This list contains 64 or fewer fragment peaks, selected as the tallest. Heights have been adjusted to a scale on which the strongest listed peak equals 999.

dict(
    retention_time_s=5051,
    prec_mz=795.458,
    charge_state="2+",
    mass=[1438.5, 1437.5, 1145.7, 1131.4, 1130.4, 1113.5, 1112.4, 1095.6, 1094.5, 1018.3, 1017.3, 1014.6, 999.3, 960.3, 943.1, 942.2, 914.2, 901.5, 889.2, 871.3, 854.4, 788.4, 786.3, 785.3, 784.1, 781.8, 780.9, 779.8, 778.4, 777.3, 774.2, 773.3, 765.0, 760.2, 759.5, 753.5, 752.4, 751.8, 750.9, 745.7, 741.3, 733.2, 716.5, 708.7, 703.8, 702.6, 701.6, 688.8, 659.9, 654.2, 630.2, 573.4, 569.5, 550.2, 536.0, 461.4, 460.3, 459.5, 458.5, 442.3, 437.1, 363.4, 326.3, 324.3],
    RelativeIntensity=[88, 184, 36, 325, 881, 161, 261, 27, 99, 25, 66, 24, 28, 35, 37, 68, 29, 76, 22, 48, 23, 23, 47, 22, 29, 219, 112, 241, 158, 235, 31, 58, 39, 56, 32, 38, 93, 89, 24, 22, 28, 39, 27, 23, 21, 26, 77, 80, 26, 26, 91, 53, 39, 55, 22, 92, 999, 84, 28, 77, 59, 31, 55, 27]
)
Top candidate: ASTNAMLISAGLPPLK[Label:13C(6)] (99%)
Chemical formula: C64[13C]6H122N18O21S
Calculated mass: 1588.8954 Da
Bonds covered: 10 of 15
Organism: Mus musculus
Observed mass: 1588.901 Da
Order not shown by the fragments: A1-S2, T3-A5, P13-L15
Fragment ions:
mz,ion
460.3,y4
1130.4,b12
1131.4,b12 iso1
1112.4,b12-H2O
1437.5,b15
461.4,y4 iso1
630.2,y6
1438.5,b15 iso1
901.5,y9
1017.3,b11
871.3,b9-H2O
786.3,p-H2O++
1145.7,y11
960.3,b10
784.1,b8-H2O
999.3,b11-H2O
716.5,y14++
1018.3,b11 iso1
1014.6,y10
788.4,y8
889.2,b9

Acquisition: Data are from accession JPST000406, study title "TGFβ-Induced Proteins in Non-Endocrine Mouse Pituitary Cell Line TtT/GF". Origin (species): Mus musculus. Sample conditions: strain: TtT/GF; material: cultured cells; silac mix: vehicle (light) and TGFβ (heavy); fraction: fraction 23. Protein digestion was performed with trypsin. Instrument | LTQ Orbitrap. Fragment m/z values are accurate only to about 0.5.